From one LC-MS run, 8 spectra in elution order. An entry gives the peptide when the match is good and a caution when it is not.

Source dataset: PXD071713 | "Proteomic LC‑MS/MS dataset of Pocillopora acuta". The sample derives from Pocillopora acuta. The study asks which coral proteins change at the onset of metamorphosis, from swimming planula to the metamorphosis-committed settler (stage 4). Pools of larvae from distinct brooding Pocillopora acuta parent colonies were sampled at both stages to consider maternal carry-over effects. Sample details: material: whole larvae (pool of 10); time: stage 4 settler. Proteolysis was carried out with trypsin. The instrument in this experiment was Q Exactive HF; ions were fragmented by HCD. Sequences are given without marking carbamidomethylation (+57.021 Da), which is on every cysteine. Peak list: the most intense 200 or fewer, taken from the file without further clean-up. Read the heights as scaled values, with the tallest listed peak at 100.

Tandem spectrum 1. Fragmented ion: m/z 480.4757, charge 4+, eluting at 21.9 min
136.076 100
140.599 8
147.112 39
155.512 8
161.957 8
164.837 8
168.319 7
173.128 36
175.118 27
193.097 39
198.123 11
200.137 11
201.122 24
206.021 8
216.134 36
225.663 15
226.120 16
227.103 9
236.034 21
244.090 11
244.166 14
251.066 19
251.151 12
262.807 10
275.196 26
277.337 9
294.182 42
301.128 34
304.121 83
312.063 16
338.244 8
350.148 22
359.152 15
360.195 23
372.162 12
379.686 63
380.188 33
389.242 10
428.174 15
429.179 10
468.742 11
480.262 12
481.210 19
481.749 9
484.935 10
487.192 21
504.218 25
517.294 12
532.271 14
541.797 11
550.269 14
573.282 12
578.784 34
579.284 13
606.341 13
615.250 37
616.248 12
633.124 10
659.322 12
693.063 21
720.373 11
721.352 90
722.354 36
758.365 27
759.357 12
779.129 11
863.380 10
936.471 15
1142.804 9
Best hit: YHADQFGYSKPNTDFK as its M+1 isotope
Chance of being right: 0.99
Molecular formula: C88H120N22O27
Monoisotopic mass: 1916.8693 Da
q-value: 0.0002
Fragment annotation:
mz,ion
147.11,y1
294.18,y2
721.35,y6
936.47,y8
468.74,y8++
550.27,y9++
578.78,y10++
301.13,b2
372.16,b3
487.19,b4
615.25,b5
428.17,int. PNTD
136.08,imm(Y)
579.28,y10++ iso1
616.25,b5 iso1
722.35,y6 iso1

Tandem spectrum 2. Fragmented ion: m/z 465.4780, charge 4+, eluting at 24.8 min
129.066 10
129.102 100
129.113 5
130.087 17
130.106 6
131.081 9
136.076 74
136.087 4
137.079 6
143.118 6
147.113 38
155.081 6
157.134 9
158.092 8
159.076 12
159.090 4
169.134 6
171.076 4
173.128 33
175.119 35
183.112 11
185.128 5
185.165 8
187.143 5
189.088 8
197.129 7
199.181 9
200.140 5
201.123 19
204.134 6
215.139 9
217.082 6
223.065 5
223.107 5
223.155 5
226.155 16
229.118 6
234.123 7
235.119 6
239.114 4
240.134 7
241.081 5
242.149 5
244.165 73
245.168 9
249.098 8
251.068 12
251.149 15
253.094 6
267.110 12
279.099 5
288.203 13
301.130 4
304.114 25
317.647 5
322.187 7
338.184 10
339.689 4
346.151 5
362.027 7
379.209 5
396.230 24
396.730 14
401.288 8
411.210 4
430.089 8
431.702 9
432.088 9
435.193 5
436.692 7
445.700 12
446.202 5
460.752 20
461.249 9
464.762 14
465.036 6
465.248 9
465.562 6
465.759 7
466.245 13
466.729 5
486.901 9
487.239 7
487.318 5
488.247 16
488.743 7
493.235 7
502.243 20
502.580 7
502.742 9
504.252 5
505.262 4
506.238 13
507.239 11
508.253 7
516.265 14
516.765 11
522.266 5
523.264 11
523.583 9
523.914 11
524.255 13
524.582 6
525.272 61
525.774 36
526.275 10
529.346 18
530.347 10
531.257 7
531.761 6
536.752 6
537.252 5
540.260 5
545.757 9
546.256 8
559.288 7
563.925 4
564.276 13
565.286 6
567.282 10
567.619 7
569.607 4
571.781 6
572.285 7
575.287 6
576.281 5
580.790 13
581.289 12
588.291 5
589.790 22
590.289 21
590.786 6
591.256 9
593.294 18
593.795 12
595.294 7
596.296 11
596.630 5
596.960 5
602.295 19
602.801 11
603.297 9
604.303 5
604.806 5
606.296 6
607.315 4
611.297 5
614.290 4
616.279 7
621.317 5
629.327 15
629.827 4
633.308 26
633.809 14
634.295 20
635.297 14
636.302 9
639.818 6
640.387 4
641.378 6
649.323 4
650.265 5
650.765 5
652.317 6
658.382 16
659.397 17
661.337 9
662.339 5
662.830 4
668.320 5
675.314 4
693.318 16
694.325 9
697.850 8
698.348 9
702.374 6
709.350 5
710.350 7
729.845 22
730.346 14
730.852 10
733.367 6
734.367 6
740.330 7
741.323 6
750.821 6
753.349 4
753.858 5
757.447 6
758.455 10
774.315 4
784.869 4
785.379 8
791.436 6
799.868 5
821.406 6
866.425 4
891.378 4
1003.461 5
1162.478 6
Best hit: ASLQHEIEEKEEM[Oxidation]IR as its M+1 isotope
Chance of being right: 0.30
Competing matches: ASLQ[Deamidated]HEIEEKEEM[Oxidation]IR (0.15)
Fragment annotation (best match):
mz,ion
175.12,y1
288.20,y2
564.28,y4
693.32,y5
411.21,y6++
540.26,y8++
729.85,y11++
486.90,y11+++
567.28,y13+++
596.30,y14+++
159.08,b2
158.09,y1-NH3
629.33,y5-CH4SO
675.31,y5-H2O
508.25,y8-CH4SO++
652.32,y10-H2O++
697.85,y11-CH4SO++
784.87,y12-H2O++
131.08,a2
244.17,a3
129.11,imm(R)
245.17,a3 iso1
487.24,y11+++ iso1
567.62,y13+++ iso1
596.63,y14+++ iso1
596.96,y14+++ iso2
694.33,y5 iso1
698.35,y11-CH4SO++ iso1
730.35,y11++ iso1
730.85,y11++ iso2

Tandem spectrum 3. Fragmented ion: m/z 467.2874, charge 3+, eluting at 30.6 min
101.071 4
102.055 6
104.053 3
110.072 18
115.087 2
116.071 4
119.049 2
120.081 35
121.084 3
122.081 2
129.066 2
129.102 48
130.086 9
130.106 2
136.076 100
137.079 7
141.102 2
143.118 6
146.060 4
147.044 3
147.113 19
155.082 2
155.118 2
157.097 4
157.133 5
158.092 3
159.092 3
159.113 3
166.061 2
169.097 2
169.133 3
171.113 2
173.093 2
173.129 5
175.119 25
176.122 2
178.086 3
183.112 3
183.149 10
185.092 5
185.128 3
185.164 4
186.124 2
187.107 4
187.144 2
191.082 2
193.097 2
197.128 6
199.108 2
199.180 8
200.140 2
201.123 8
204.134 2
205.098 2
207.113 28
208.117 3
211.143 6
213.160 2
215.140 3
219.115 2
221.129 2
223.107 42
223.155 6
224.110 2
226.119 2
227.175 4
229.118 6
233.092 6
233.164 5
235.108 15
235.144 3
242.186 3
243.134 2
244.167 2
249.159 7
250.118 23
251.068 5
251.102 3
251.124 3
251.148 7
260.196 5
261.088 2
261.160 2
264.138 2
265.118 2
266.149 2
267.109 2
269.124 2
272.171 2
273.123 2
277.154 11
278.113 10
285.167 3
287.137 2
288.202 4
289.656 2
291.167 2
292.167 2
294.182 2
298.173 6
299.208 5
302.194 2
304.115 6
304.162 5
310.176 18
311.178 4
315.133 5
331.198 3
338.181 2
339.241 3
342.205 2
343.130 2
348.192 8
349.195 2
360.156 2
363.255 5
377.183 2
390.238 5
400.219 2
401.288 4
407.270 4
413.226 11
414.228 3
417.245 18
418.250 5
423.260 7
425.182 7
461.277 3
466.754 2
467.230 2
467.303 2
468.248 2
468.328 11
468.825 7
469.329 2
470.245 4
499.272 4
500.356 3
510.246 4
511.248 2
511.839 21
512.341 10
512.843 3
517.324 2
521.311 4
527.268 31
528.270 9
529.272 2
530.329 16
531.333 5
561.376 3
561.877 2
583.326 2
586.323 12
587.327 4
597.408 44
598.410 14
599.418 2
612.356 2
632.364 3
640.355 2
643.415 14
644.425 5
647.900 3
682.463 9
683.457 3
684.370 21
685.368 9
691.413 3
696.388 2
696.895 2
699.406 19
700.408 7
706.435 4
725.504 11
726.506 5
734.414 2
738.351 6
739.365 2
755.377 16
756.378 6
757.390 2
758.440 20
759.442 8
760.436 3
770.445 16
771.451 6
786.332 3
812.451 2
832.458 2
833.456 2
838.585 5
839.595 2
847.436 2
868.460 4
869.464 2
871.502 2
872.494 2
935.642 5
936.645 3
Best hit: NYVSPIKPVLIR as its M+1 isotope
Chance of being right: 0.99
Molecular formula: C66H111N17O16
Monoisotopic mass: 1397.8395 Da
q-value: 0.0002
Fragment annotation:
mz,ion
175.12,y1
288.20,y2
401.29,y3
500.36,y4
597.41,y5
299.21,y5++
725.50,y6
363.26,y6++
838.59,y7
935.64,y8
511.84,y9++
561.38,y10++
278.11,b2
377.18,b3
158.09,y1-NH3
261.09,b2-NH3
360.16,b3-NH3
250.12,a2
461.28,precursor-NH3+++
339.24,int. PIK
136.08,imm(Y)
137.08,imm(Y) iso1
176.12,y1 iso1
251.12,a2 iso1
512.34,y9++ iso1
512.84,y9++ iso2
561.88,y10++ iso1
598.41,y5 iso1
599.42,y5 iso2
726.51,y6 iso1
839.60,y7 iso1
936.65,y8 iso1

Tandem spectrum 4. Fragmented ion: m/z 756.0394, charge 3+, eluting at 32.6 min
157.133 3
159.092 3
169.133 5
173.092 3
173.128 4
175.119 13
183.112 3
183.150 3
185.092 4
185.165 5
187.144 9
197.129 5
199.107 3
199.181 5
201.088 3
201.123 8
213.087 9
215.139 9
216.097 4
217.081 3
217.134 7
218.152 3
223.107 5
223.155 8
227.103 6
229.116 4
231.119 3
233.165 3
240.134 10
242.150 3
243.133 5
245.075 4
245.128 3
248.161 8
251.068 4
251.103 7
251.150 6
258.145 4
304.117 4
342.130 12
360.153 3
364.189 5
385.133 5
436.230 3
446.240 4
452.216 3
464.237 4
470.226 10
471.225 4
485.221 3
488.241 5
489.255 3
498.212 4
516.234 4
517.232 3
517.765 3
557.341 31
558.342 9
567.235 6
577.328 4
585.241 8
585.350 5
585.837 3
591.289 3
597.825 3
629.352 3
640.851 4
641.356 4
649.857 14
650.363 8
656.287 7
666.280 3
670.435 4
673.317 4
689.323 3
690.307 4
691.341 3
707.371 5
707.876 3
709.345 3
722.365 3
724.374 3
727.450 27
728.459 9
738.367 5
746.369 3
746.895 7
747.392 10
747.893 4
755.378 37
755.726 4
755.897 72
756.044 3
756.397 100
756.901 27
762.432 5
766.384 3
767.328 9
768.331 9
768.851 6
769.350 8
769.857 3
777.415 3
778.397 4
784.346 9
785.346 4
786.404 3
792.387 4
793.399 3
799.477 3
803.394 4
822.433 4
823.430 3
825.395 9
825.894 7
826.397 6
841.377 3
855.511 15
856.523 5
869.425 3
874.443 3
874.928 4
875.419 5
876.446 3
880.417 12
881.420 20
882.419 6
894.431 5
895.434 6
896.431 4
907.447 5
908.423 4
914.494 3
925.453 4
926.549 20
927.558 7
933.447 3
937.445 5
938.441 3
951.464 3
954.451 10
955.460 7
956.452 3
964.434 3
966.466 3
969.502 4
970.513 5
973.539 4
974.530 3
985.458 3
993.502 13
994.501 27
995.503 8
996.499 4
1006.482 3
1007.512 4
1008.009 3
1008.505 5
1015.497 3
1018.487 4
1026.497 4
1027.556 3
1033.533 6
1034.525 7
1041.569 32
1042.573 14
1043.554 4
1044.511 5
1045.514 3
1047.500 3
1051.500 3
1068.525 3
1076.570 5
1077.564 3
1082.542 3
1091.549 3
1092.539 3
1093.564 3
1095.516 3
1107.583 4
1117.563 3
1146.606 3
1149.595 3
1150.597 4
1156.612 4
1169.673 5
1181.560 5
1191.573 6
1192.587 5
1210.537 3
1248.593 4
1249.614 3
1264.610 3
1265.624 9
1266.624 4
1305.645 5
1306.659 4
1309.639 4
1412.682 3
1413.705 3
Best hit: LTNSTVLGCAGFHGDCLTLTK as its M+1 isotope
Chance of being right: 0.90
Molecular formula: C96H157N27O32S2
Monoisotopic mass: 2264.0929 Da
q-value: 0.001
Fragment annotation:
mz,ion
248.16,y2
907.45,y8
1044.51,y9
1191.57,y10
1248.59,y11
768.85,y14++
825.40,y15++
874.93,y16++
925.45,y17++
215.14,b2
1026.50,y9-H2O
197.13,b2-H2O
1051.50,b20-NH3++
187.14,a2
769.35,y14++ iso1
769.86,y14++ iso2
825.89,y15++ iso1
826.40,y15++ iso2
1045.51,y9 iso1
1192.59,y10 iso1

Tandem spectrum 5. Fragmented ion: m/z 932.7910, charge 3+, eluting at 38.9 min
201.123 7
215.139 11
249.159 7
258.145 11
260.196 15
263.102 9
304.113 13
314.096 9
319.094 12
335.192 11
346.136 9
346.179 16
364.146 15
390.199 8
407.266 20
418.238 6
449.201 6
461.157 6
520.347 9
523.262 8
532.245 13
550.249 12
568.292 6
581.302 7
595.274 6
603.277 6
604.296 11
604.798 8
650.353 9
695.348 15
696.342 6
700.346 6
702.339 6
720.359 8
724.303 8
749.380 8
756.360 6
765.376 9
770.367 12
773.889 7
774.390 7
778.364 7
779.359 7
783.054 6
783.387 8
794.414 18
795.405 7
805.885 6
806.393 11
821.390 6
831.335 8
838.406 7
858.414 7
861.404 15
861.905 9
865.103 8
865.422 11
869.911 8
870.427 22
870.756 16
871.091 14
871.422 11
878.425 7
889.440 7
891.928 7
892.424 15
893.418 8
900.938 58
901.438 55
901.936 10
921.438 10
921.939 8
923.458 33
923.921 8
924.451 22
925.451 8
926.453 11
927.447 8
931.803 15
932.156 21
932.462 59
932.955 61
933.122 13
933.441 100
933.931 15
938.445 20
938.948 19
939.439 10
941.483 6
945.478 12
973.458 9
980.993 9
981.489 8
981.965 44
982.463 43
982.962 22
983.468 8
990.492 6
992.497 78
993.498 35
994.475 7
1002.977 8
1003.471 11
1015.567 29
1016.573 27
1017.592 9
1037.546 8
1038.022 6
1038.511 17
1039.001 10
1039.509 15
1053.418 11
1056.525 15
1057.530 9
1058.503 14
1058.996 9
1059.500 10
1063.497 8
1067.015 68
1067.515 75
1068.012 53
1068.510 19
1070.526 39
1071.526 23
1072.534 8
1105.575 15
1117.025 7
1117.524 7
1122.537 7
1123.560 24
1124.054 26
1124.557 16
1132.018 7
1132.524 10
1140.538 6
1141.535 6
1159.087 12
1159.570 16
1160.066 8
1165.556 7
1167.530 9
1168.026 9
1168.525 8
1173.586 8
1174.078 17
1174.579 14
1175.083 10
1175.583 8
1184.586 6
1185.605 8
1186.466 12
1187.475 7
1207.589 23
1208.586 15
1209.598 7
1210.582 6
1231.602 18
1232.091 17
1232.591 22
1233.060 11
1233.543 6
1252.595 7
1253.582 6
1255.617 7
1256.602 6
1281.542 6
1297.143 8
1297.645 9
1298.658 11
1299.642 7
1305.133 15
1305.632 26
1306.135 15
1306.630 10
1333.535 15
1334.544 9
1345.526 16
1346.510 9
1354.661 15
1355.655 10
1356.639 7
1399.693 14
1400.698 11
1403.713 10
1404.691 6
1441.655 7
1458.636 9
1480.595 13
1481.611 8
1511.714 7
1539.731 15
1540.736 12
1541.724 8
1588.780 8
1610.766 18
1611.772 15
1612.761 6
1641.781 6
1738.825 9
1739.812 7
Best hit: no reliable match

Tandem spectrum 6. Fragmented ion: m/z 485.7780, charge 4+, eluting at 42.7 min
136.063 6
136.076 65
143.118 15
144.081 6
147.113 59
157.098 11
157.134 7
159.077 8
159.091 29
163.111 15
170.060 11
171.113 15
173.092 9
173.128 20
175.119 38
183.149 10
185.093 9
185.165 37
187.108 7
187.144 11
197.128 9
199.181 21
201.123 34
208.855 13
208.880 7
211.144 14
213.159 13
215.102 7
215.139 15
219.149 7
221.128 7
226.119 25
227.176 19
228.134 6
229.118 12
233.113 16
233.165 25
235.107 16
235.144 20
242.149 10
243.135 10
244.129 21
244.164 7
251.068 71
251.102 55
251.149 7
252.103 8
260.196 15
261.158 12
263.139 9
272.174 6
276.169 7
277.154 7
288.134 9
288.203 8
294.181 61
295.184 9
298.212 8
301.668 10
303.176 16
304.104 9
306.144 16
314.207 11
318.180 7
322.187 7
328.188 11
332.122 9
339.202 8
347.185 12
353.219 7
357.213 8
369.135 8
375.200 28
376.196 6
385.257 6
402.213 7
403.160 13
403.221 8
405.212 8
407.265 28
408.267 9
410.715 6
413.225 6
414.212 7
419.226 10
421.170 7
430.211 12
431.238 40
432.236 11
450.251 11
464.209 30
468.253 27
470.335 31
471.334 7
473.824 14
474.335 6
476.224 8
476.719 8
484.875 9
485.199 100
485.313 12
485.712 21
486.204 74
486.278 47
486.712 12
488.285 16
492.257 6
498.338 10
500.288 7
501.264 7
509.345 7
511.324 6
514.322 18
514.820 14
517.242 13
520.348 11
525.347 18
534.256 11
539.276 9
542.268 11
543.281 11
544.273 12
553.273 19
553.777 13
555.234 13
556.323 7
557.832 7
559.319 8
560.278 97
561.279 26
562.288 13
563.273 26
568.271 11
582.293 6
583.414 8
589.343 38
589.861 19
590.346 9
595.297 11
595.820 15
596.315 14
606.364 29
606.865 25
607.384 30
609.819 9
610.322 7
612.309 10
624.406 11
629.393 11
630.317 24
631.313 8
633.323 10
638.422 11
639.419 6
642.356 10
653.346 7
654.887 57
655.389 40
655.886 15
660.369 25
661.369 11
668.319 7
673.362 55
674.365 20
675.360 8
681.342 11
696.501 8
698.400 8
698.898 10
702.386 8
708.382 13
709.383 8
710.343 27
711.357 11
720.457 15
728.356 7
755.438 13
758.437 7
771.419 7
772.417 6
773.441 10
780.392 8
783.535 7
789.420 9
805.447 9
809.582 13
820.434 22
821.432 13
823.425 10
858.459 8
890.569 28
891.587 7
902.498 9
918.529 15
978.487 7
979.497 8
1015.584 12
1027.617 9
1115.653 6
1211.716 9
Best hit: LDKWSPPSHGIISLLFK as its M+2 isotope
Chance of being right: 0.99
Molecular formula: C93H144N22O23
Monoisotopic mass: 1937.0775 Da
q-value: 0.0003
Fragment annotation:
mz,ion
147.11,y1
294.18,y2
407.27,y3
520.35,y4
607.38,y5
720.46,y6
890.57,y8
1027.62,y9
514.32,y9++
557.83,y10++
1211.72,y11
606.36,y11++
654.89,y12++
698.40,y13++
229.12,b2
357.21,b3
630.32,b5
553.27,b10++
609.82,b11++
276.17,y2-H2O
277.15,y2-NH3
339.20,b3-H2O
612.31,b5-H2O
710.34,b6-NH3
544.27,b10-H2O++
201.12,a2
314.21,int. IIS
402.21,int. KWS
430.21,int. DKW
476.22,int. PPSHG
492.26,int. PSHGI
517.24,int. DKWS
159.09,imm(W)
295.18,y2 iso1
408.27,y3 iso1
514.82,y9++ iso1
553.78,b10++ iso1
606.87,y11++ iso1
610.32,b11++ iso1
655.39,y12++ iso1
655.89,y12++ iso2
698.90,y13++ iso1

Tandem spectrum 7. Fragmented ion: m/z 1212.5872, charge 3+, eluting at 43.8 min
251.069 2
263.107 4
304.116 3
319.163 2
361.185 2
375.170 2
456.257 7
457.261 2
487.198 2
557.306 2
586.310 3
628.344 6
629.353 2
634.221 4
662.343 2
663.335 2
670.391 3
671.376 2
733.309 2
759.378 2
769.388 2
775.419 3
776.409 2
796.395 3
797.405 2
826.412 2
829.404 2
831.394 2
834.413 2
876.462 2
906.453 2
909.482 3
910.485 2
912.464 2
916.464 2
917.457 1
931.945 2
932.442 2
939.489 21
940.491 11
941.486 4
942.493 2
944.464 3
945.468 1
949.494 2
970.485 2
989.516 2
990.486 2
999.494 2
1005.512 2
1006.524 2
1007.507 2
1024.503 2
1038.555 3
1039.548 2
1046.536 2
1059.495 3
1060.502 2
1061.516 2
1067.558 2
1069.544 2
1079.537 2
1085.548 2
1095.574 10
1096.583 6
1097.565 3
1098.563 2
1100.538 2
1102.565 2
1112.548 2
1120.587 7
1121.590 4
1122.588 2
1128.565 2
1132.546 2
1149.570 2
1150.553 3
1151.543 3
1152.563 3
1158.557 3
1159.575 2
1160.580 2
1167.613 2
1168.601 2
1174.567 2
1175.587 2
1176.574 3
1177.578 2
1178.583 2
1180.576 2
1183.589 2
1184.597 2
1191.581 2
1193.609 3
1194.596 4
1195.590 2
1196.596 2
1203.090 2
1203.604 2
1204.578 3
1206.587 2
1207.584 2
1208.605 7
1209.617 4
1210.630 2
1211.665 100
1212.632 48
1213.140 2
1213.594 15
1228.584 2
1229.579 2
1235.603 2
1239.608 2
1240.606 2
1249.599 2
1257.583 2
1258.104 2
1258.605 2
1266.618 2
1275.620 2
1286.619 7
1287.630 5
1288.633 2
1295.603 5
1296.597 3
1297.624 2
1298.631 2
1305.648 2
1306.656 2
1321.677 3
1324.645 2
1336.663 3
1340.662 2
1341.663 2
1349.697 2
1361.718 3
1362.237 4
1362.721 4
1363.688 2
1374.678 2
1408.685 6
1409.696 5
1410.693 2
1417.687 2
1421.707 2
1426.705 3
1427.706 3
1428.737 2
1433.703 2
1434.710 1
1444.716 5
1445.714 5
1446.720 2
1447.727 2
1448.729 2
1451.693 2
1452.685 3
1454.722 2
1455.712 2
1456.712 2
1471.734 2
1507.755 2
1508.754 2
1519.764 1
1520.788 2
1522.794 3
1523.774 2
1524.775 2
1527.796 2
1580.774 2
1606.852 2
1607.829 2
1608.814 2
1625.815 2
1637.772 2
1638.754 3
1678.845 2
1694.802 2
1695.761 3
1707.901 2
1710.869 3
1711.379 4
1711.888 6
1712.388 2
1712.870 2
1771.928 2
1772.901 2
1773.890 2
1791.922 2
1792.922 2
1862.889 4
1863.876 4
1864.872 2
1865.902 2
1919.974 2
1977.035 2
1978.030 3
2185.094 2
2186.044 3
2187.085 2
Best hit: TLCVYGHLDVQPAKLEDGWDTDPFTLTEIDGK as its M+2 isotope
Chance of being right: 0.90
Molecular formula: C162H245N39O54S
Monoisotopic mass: 3632.7345 Da
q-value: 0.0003
Fragment annotation:
mz,ion
319.16,y3
662.34,y6
775.42,y7
876.46,y8
1120.59,y10
1235.60,y11
1336.66,y12
1451.69,y13
1637.77,y14
1694.80,y15
1174.57,y21++
1580.77,y28++
375.17,b3
831.39,b7
944.46,b8
1059.50,b9
1158.56,b10
1286.62,b11
1454.72,b13
970.49,b17++
1257.58,b22++
1005.51,y9-H2O
1006.52,y9-NH3
1102.57,y10-H2O
1678.85,b15-NH3
990.49,b18-NH3++
1426.71,a13
945.47,b8 iso1
1060.50,b9 iso1
1121.59,y10 iso1
1122.59,y10 iso2
1287.63,b11 iso1
1288.63,b11 iso2
1427.71,a13 iso1
1452.69,y13 iso1

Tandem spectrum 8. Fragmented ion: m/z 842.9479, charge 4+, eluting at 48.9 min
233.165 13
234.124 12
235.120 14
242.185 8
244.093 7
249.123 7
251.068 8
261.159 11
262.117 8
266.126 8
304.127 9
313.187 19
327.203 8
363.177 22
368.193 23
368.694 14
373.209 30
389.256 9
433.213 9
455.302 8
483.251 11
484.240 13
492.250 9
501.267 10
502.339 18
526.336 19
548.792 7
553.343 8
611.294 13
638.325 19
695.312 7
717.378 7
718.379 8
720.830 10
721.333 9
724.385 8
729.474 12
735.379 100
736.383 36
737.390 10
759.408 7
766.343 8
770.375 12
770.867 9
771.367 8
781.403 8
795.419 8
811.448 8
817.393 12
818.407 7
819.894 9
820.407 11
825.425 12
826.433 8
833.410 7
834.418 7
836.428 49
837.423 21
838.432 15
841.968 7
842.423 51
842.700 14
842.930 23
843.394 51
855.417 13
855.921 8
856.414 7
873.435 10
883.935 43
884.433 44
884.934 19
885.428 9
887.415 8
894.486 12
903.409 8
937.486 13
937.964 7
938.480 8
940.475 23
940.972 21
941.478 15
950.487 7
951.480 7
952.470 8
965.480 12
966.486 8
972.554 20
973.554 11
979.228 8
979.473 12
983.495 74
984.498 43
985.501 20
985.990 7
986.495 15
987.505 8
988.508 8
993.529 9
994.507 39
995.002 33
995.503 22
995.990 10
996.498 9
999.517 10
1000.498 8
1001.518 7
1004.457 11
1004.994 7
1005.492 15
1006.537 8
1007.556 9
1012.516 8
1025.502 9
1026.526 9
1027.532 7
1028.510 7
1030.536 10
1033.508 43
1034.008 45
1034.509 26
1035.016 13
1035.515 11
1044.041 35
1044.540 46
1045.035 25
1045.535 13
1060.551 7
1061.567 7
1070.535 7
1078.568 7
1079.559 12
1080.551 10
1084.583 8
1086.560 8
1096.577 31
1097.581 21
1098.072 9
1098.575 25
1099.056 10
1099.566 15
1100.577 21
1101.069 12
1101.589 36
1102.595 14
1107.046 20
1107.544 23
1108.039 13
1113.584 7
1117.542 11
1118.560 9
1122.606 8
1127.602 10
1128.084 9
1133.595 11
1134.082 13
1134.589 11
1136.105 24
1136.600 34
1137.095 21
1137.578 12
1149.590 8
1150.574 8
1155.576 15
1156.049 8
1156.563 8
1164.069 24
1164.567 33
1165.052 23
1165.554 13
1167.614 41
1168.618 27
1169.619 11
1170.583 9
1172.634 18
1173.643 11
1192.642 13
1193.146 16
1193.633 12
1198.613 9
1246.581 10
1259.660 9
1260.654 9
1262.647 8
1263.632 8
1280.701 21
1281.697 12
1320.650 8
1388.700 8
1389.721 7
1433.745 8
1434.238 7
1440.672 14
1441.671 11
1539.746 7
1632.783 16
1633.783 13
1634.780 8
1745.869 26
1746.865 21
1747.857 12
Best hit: KLFIGGLNEEASEEDIKNVLAIFTPHQPEK as its M+2 isotope
Chance of being right: 0.99
Molecular formula: C152H240N38O48
Monoisotopic mass: 3365.7507 Da
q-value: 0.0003
Fragment annotation:
mz,ion
373.21,y3
501.27,y4
638.33,y5
735.38,y6
368.19,y6++
836.43,y7
983.50,y8
492.25,y8++
1096.58,y9
548.79,y9++
1167.61,y10
1280.70,y11
811.45,y14++
1133.60,y20++
1262.65,y22++
242.19,b2
389.26,b3
502.34,b4
729.47,b7
972.55,b9
1101.59,b10
1172.63,b11
1259.66,b12
1388.70,b13
1632.78,b15
1745.87,b16
873.44,b16++
937.49,b17++
994.51,b18++
1044.04,b19++
1100.58,b20++
1136.11,b21++
1192.64,b22++
795.42,b22+++
1433.75,b26++
483.25,y4-H2O
484.24,y4-NH3
717.38,y6-H2O
818.41,y7-H2O
965.48,y8-H2O
1078.57,y9-H2O
1079.56,y9-NH3
1149.59,y10-H2O
1150.57,y10-NH3
1084.58,b10-NH3
985.99,b18-NH3++
1127.60,b21-NH3++
233.17,int. LF-CO
235.12,int. PH
244.09,int. NE
249.12,int. FT
261.16,int. LF
266.13,int. HQ
327.20,int. NVL
363.18,int. PHQ
455.30,int. IKNV
368.69,y6++ iso1
718.38,y6-H2O iso1
736.38,y6 iso1
737.39,y6 iso2
966.49,y8-H2O iso1
973.55,b9 iso1
984.50,y8 iso1
985.50,y8 iso2
986.50,b18-NH3++ iso1
995.00,b18++ iso1
995.50,b18++ iso2
1044.54,b19++ iso1
1045.04,b19++ iso2
1045.54,b19++ iso3
1097.58,y9 iso1
1098.58,y9 iso2
1101.07,b20++ iso1
1102.60,b10 iso1
1136.60,b21++ iso1
1137.10,b21++ iso2
1168.62,y10 iso1
1169.62,y10 iso2
1173.64,b11 iso1
1193.15,b22++ iso1
1260.65,b12 iso1
1281.70,y11 iso1
1434.24,b26++ iso1
1633.78,b15 iso1
1634.78,b15 iso2
1746.87,b16 iso1
1747.86,b16 iso2